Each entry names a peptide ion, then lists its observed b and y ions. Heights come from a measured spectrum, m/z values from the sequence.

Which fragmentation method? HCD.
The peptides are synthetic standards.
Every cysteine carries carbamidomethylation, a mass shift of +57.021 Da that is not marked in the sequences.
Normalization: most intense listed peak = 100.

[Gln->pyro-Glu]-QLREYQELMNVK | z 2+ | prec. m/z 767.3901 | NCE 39
147.113 38 y1
225.123 3 b2
246.181 22 y2
360.224 11 y3
381.224 5 b3
401.198 7 b6(2+)
465.719 9 b7(2+)
491.265 5 y4
510.267 9 b4
604.349 2 y5
655.332 3 y10(2+)
673.330 23 b5
801.389 28 b6
930.432 100 b7
1043.516 41 b8
1174.556 18 b9
1288.599 32 b10
1387.667 1 b11

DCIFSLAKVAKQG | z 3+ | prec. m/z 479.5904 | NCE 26
204.098 7 y2
276.065 48 b2
315.700 3 y6(2+)
332.193 3 y3
351.219 3 y7(2+)
389.149 5 b3
403.230 5 y4
407.761 6 y8(2+)
451.277 22 y9(2+)
502.298 6 y5
524.811 100 y10(2+)
536.217 2 b4
581.353 92 y11(2+)
630.393 9 y6
661.368 4 y12(2+)
701.430 6 y7
814.515 2 y8
901.547 8 y9
1048.615 1 y10

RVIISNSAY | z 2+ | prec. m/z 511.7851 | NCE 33
182.081 100 y1
241.676 2 b4(2+)
253.118 15 y2
256.177 2 b2
340.150 2 y3
342.214 1 b6(2+)
369.261 19 b3
385.730 14 b7(2+)
482.345 42 b4
569.377 22 b5
683.420 45 b6
770.452 64 b7
841.489 60 b8

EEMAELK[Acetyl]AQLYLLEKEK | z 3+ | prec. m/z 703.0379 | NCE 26
147.113 4 y1
259.092 19 b2
276.155 1 y2
390.133 4 b3
404.250 5 y3
461.766 1 y7(2+)
533.293 5 y4
582.337 4 y9(2+)
617.856 26 y10(2+)
646.377 8 y5
702.909 71 y11(2+)
759.461 95 y6
823.972 92 y13(2+)
859.490 100 y14(2+)
916.479 2 b15(2+)
922.524 14 y7
925.011 70 y15(2+)
989.532 4 y16(2+)
1035.609 9 y8
1163.667 7 y9
1234.704 15 y10
1404.810 1 y11